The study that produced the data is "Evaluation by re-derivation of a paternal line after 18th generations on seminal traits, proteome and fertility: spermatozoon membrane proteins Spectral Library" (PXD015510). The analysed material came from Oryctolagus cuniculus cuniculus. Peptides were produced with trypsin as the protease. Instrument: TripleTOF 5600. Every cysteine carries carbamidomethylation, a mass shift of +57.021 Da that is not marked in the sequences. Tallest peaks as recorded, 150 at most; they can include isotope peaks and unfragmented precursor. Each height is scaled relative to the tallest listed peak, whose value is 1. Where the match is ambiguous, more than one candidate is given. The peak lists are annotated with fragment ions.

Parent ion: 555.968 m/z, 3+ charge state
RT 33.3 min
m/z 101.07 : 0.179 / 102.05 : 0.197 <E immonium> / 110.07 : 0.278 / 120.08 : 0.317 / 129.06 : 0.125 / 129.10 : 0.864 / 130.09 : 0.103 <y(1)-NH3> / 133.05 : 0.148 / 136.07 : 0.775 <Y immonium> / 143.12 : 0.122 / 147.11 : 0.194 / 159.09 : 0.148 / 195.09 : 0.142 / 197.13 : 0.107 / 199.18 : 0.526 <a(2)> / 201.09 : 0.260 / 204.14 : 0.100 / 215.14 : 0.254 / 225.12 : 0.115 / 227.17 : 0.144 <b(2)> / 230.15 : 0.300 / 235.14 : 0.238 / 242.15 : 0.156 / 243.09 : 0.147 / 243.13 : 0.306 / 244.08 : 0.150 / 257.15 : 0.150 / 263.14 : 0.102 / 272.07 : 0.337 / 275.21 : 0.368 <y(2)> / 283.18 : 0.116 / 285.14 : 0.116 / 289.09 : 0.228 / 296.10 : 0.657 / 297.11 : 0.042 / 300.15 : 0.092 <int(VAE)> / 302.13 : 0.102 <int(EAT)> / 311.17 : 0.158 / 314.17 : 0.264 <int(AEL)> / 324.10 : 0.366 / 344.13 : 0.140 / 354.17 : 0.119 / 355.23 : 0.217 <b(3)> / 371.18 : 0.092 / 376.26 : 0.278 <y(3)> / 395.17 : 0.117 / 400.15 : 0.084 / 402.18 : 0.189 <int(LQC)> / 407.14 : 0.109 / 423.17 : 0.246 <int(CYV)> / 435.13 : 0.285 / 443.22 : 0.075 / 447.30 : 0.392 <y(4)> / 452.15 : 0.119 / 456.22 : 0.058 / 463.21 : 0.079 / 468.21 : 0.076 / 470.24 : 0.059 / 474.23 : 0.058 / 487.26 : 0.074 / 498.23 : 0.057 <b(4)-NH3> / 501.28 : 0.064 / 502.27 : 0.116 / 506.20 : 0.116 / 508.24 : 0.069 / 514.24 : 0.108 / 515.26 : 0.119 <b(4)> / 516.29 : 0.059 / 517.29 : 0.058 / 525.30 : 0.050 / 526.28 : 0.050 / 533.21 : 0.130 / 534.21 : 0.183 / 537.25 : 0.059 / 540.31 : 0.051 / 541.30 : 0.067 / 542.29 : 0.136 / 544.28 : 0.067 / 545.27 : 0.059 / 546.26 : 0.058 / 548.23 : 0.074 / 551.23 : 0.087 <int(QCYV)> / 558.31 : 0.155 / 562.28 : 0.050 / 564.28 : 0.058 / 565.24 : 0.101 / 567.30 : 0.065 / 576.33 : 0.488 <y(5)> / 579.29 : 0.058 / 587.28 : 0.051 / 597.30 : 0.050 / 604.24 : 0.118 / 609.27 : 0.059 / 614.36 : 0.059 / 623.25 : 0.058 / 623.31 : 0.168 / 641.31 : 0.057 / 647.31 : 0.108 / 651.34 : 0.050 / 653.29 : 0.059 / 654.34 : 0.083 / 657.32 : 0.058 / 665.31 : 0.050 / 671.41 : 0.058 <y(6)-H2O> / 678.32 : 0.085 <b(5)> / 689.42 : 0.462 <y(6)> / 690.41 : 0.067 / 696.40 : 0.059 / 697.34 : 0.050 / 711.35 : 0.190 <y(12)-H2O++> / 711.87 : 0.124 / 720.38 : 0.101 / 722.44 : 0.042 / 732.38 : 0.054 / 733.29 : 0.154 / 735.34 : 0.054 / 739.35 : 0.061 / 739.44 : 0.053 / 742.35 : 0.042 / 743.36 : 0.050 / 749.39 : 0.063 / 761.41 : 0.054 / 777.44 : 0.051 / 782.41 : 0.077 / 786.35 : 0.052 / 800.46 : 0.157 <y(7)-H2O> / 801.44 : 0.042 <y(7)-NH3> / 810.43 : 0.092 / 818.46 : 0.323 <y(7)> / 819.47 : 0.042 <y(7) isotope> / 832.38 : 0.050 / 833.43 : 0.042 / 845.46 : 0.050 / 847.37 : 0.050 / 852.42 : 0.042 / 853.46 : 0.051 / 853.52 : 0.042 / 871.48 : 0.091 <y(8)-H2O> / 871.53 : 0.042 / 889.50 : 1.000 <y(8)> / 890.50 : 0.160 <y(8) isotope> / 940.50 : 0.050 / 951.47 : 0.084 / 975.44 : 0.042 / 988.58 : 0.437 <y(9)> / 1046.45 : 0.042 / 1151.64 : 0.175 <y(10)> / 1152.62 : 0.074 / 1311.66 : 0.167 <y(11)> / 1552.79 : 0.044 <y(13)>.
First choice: ILQCYVAELEATKK (0.99)
Intensity explained: 37%
Bonds covered: 12 of 13
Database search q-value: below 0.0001
Organism: Oryctolagus cuniculus
Observed mass: 1664.882 Da
Order not fixed by the main ion series: none